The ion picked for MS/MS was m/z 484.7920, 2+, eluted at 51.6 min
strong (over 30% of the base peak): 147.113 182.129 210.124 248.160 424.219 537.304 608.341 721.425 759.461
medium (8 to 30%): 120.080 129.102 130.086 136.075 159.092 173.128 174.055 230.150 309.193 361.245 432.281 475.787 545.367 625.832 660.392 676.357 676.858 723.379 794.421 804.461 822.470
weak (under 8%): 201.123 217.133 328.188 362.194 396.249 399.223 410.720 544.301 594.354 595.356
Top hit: not identified

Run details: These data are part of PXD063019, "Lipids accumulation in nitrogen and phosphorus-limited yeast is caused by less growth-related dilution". Species in the dataset: Yarrowia lipolytica and Rhodotorula toruloides. The sample: strain: IFO0880; material: cells; method: label-free data-dependent acquisition, Orbitrap Fusion Lumos. Protein digestion was performed with trypsin. Precursors were fragmented using HCD.